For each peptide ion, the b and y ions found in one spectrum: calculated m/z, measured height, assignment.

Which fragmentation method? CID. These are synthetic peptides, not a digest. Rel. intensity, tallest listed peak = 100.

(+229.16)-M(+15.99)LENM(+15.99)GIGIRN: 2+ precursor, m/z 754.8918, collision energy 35
377.206 25 b1
459.267 25 y4
619.332 50 b3
629.373 25 y6
688.865 100 b10++
733.375 25 b4
890.451 75 y8
1050.516 25 b7
1132.578 25 y10

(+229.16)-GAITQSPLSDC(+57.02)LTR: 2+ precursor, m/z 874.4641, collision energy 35
276.167 1 y2
287.192 10 b1
358.229 31 b2
389.251 2 y3
471.313 39 b3
549.281 100 y4
572.361 28 b4
664.308 6 y5
700.419 43 b5
751.340 12 y6
787.451 59 b6
864.424 4 y7
884.504 3 b7
961.477 53 y8
997.588 17 b8
1048.509 49 y9
1084.620 11 b9
1176.568 15 y10
1199.647 88 b10
1277.615 56 y11
1359.678 4 b11
1390.699 15 y12
1461.737 7 y13
1472.762 6 b12
1573.809 10 b13

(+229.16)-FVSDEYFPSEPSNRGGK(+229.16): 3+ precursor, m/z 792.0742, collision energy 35
376.276 20 y1
377.239 20 b1
424.251 1 y6++
433.297 3 y2
472.777 100 y7++
476.307 13 b2
490.319 16 y3
537.299 4 y8++
563.339 7 b3
580.815 4 y9++
629.341 49 y10++
646.420 3 y4
678.366 61 b4
702.875 27 y11++
760.463 40 y5
784.407 10 y12++
807.409 24 b5
847.495 3 y6
848.928 56 y13++
906.442 13 y14++
942.952 13 b14++
944.547 21 y7
949.958 43 y15++
970.472 34 b6
971.463 14 b15++
999.492 24 y16++
999.973 29 b16++
1073.590 24 y8
1117.540 36 b7
1160.622 3 y9
1257.675 21 y10
1301.625 1 b9
1404.743 3 y11
1430.668 17 b10

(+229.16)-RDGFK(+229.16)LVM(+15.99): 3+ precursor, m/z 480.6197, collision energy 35
251.153 100 b2++
588.369 50 b6++
637.903 50 b7++

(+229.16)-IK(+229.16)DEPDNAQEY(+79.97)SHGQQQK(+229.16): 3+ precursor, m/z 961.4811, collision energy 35
316.700 1 y3++
343.254 7 b1
376.276 11 y1
408.273 32 b3++
409.240 5 y5++
472.794 12 b4++
477.770 11 y6++
504.334 9 y2
521.286 6 y7++
578.834 44 b6++
632.393 17 y3
635.856 12 b7++
642.800 5 y8++
671.374 16 b8++
700.512 13 b2
707.322 4 y9++
735.404 24 b9++
760.451 16 y4
771.351 7 y10++
799.925 30 b10++
806.870 19 y11++
815.539 100 b3
817.473 69 y5
863.891 77 y12++
921.404 60 y13++
944.582 93 b4
954.532 9 y6
969.931 6 y14++
1033.485 18 b13++
1034.452 12 y15++
1041.564 21 y7
1061.996 14 b14++
1091.966 3 y16++
1126.025 6 b15++
1156.661 48 b6
1190.055 10 b16++
1254.084 16 b17++
1270.704 14 b7
1284.594 9 y8
1341.741 10 b8
1413.636 4 y9
1469.800 5 b9
1598.843 3 b10
1612.732 2 y11
1726.775 11 y12
1841.872 2 b11
1938.854 2 y14

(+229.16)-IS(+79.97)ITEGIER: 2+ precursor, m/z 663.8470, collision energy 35
304.162 6 y2
343.254 32 b1
409.224 1 y7++
417.246 4 y3
474.267 97 y4
492.724 2 y8++
510.253 20 b2
603.310 22 y5
704.357 59 y6
724.384 3 b4
817.441 100 y7
853.427 23 b5
910.448 8 b6
984.440 10 y8
1023.532 13 b7
1152.575 20 b8

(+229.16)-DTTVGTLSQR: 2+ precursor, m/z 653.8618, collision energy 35
302.674 2 y5++
303.178 8 y2
345.197 78 b1
380.719 2 y7++
390.210 9 y3
431.243 1 y8++
446.245 20 b2
503.294 26 y4
547.292 49 b3
604.341 13 y5
646.361 76 b4
661.363 38 y6
703.382 29 b5
760.431 37 y7
804.430 56 b6
861.479 35 y8
917.514 52 b7
962.527 100 y9
1004.546 30 b8
1132.605 33 b9

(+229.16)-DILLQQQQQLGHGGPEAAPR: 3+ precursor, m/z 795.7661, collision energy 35
272.172 8 y2
343.209 15 y3
345.197 14 b1
414.246 29 y4
446.225 22 y9++
458.281 17 b2
474.736 13 y10++
531.278 11 y11++
543.289 4 y5
571.365 46 b3
595.307 3 y12++
640.341 21 y6
659.337 6 y13++
684.449 51 b4
697.363 35 y7
723.366 7 y14++
754.384 100 y8
787.395 12 y15++
812.508 42 b5
816.457 35 b12++
844.968 36 b13++
851.424 4 y16++
873.478 27 b14++
891.443 26 y9
907.966 7 y17++
922.005 3 b15++
940.567 30 b6
948.465 71 y10
964.508 11 y18++
986.526 46 b16++
1021.051 11 y19++
1022.045 39 b17++
1057.563 46 b18++
1061.549 29 y11
1068.625 21 b7
1106.090 5 b19++
1189.607 12 y12
1196.684 12 b8
1317.666 6 y13
1324.742 10 b9
1437.826 12 b10
1445.724 3 y14
1494.848 11 b11

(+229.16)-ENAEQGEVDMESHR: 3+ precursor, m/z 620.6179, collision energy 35
312.178 7 y2
330.150 13 y5++
359.213 3 b1
387.664 14 y6++
399.210 26 y3
437.198 20 y7++
473.256 13 b2
501.719 8 y8++
528.253 34 y4
530.230 26 y9++
544.293 48 b3
594.259 15 y10++
658.780 1 y11++
659.293 35 y5
673.335 77 b4
751.320 1 y13++
774.320 100 y6
801.394 48 b5
843.367 9 b13++
858.415 20 b6
873.388 48 y7
987.458 42 b7
1002.431 7 y8
1059.452 22 y9
1086.526 8 b8
1187.511 2 y10
1201.553 10 b9

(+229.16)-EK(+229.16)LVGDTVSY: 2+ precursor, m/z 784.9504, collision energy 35
269.113 2 y2
359.213 7 b1
493.326 4 b5++
550.839 100 b6++
601.363 49 b7++
650.897 55 b8++
694.414 67 b9++
716.471 4 b2
740.346 1 y7
829.555 6 b3
928.623 10 b4
985.645 2 b5
1100.672 6 b6
1201.719 4 b7
1210.688 3 y9
1300.788 3 b8

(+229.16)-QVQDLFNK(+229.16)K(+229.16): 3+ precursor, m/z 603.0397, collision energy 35
358.229 10 b1
367.270 3 y2++
376.276 7 y1
424.292 5 y3++
457.297 5 b2
497.826 7 y4++
554.368 100 y5++
585.356 4 b3
611.882 4 y6++
675.911 11 y7++
700.383 42 b4
716.422 8 b8++
725.445 29 y8++
733.534 2 y2
813.467 4 b5
847.577 3 y3
960.535 2 b6
994.645 2 y4
1074.578 1 b7